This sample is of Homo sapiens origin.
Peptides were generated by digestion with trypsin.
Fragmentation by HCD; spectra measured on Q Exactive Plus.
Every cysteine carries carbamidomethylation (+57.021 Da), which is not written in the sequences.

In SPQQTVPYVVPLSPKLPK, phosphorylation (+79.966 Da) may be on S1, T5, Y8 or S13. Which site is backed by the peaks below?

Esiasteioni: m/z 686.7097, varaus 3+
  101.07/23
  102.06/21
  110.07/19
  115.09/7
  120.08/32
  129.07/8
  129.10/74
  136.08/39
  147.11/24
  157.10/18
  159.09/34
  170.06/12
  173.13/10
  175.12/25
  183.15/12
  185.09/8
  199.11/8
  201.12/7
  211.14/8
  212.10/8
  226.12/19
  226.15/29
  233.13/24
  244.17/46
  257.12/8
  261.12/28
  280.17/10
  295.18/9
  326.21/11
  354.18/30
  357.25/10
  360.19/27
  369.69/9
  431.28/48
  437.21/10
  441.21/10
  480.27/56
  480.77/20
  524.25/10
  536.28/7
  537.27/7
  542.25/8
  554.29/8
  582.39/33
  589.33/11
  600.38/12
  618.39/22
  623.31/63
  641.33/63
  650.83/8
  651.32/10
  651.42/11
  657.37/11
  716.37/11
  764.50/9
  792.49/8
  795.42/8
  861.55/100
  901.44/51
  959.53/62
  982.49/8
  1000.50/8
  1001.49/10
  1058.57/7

The signal assigned to y8^2+ at 480.27, b8 at 901.44 and y8 at 959.53 is compatible with S13 and not with Y8. Agreement with y8^2+ at 480.27, b6 at 641.33 and y8 at 959.53 is found for S13 but not for T5. Judged by y8^2+ at 480.27, b6 at 641.33 and y8 at 959.53, the fit is to S13 and not to S1. Answer: S13 (SPQQTVPYVVPLS[Phospho]PKLPK).

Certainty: 99%
Peak assignments:
| m/z | ion |
|---|---|
| 101.07 | imm Q |
| 129.10 | y1-H2O |
| 136.08 | imm Y |
| 147.11 | y1 |
| 157.10 | a2 |
| 173.13 | int(TV-CO) |
| 183.15 | int(PL-CO) |
| 185.09 | b2 |
| 201.12 | int(TV) |
| 211.14 | int(PL) |
| 226.12 | int(PQ) |
| 226.15 | y2-H2O |
| 233.13 | int(PY-CO) |
| 244.17 | y2 |
| 257.12 | int(QQ) |
| 261.12 | int(PY) |
| 326.21 | y6-H3PO4^2+ |
| 354.18 | int(PQQ) |
| 357.25 | y3 |
| 360.19 | int(VPY) |
| 431.28 | y8-H3PO4^2+ |
| 441.21 | b4 |
| 480.27 | y8^2+ |
| 524.25 | b5-H2O |
| 542.25 | b5 |
| 554.29 | int(PQQTV) |
| 582.39 | y5 |
| 623.31 | b6-H2O |
| 641.33 | b6 |
| 651.42 | y6-H3PO4 |
| 716.37 | int(PLS[Phospho]PKL) |
| 764.50 | y7-H3PO4 |
| 861.55 | y8-H3PO4 |
| 901.44 | b8 |
| 959.53 | y8 |
| 982.49 | b9-H2O |
| 1000.50 | b9 |